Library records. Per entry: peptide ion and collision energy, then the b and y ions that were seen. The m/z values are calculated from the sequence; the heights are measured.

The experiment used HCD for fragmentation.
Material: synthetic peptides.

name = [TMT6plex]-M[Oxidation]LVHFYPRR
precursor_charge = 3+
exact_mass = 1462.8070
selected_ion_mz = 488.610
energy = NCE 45
M/Z	height	Ion
175.119	100.0	y1
377.206	19.0	b1
428.273	14.0	y3
490.290	14.0	b2
438.235	10.0	y6++
738.405	10.0	y5
589.358	9.0	b3
591.336	8.0	y4
544.312	5.0	y8++
214.640	4.0	y3++
331.220	4.0	y2
875.464	4.0	y6
296.172	3.0	y4++
369.706	3.0	y5++
487.770	3.0	y7++
1087.616	2.0	y8
726.417	1.0	b4

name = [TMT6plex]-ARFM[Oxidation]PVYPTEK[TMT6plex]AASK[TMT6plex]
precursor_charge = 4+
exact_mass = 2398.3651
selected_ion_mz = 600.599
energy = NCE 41
M/Z	height	Ion
645.395	100.0	y8++
605.382	59.4	y4
463.308	47.9	y2
534.345	47.9	y3
376.276	42.7	y1
726.927	30.2	y9++
229.158	27.1	b2++
596.869	27.1	y7++
481.824	24.0	y5++
546.345	21.9	y6++
824.987	13.5	y11++
474.270	11.5	b6++
1012.556	11.5	b14++
303.195	7.3	y4++
457.308	7.3	b2
555.802	7.3	b7++
301.207	6.2	b1
302.692	6.2	b3++

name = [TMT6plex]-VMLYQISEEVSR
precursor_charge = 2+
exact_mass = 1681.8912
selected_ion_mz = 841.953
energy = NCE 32
M/Z	height	Ion
1354.667	100.0	y11
329.239	85.7	b1
460.279	57.1	b2
573.363	57.1	b3
864.485	57.1	b5
1110.543	57.1	y9
1223.627	42.8	y10
175.119	28.6	y1
361.219	28.6	y3
490.262	28.6	y4
706.337	28.6	y6
736.427	28.6	b4
947.479	28.6	y8
977.569	28.6	b6
1322.686	28.6	b9
819.421	14.3	y7
1193.644	14.3	b8

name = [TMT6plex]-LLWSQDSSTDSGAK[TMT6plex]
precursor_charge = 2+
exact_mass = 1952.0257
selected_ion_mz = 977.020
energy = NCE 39
M/Z	height	Ion
343.254	100.0	b1
456.338	72.0	b2
591.366	59.0	y4
376.276	47.0	y1
972.535	25.0	b6
642.418	24.0	b3
981.505	24.0	y8
504.334	16.0	y3
1059.567	13.0	b7
447.313	12.0	y2
729.450	12.0	b4
1311.623	12.0	y11
706.393	9.0	y5
1096.532	9.0	y9
894.473	8.0	y7
1362.674	7.0	b10
807.441	6.0	y6
1497.702	6.0	y12
857.508	5.0	b5

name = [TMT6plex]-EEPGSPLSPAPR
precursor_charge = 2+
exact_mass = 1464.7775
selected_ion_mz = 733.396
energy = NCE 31
M/Z	height	Ion
978.537	100.0	y10
488.255	57.0	b2
1107.579	30.0	y11
729.362	23.0	b5
359.213	22.0	b1
1026.531	22.0	b8
737.430	18.0	y7
1194.620	16.0	b10
939.498	13.0	b7
440.262	10.0	y4
527.294	6.0	y5
881.484	5.0	y9
272.172	4.0	y2
642.330	4.0	b4
1291.673	4.0	b11
175.119	3.0	y1
824.462	2.0	y8

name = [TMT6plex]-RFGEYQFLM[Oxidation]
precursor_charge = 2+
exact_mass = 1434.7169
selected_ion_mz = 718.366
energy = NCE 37
M/Z	height	Ion
505.766	100.0	b6++
579.301	54.0	b7++
1010.526	45.0	b6
166.053	39.0	y1
719.404	35.0	b4
882.467	21.0	b5
1157.594	19.0	b7
279.137	17.0	y2
360.206	15.0	b4++
635.843	14.0	b8++
441.737	10.0	b5++
386.271	6.0	b1
426.206	2.0	y3
590.361	2.0	b3
1270.678	2.0	b8